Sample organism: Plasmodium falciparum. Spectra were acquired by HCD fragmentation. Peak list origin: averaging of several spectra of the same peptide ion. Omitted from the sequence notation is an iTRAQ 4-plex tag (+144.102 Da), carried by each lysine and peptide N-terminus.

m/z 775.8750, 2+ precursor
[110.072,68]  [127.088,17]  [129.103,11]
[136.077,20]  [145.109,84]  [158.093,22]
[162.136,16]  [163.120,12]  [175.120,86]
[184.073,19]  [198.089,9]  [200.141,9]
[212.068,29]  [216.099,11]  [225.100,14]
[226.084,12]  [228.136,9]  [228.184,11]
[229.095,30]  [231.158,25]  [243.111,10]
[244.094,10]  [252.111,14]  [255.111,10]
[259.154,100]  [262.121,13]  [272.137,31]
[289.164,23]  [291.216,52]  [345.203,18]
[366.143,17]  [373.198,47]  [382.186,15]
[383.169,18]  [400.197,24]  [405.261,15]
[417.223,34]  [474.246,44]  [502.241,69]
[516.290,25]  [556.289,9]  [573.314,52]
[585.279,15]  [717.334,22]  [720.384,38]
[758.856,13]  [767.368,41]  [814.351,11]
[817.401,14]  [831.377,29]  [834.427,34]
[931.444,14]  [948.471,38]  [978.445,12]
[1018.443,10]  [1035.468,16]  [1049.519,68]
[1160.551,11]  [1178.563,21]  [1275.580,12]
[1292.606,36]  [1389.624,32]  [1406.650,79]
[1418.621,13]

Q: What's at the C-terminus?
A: The residue is arginine (R).

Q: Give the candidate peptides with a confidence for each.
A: NNETNNFGVQNR, firm

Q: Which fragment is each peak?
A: 175.120 -> y1 +R | 289.164 -> y2 +N | 417.223 -> y3 +Q | 516.290 -> y4 +V | 573.314 -> y5 +G | 720.384 -> y6 +F | 834.427 -> y7 +N | 948.471 -> y8 +N | 1049.519 -> y9 +T | 1178.563 -> y10 +E | 1292.606 -> y11 +N | 259.154 -> b1 +N | 373.198 -> b2 +N | 502.241 -> b3 +E | 717.334 -> b5 +TN | 831.377 -> b6 +N | 978.445 -> b7 +F | 1035.468 -> b8 +G | 158.093 -> y1-NH3 | 272.137 -> y2-NH3 | 400.197 -> y3-NH3 | 556.289 -> y5-NH3 | 817.401 -> y7-NH3 | 931.444 -> y8-NH3 | 1160.551 -> y10-H2O | 1275.580 -> y11-NH3 | 585.279 -> b4-H2O | 814.351 -> b6-NH3 | 1018.443 -> b8-NH3 | 231.158 -> a1 | 345.203 -> a2 | 474.246 -> a3 | 767.368 -> parent-NH3^2+ | 198.089 -> TN-H2O internal | 200.141 -> VQ-CO internal | 216.099 -> TN internal | 226.084 -> NE-H2O internal | 228.136 -> VQ internal | 229.095 -> NN internal | 243.111 -> QN internal | 244.094 -> NE internal | 262.121 -> NF internal | 145.109 -> intact tag

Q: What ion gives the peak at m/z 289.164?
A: m/z 289.164 is identified as y2, representing the last 2 residues (NR), charge 1+.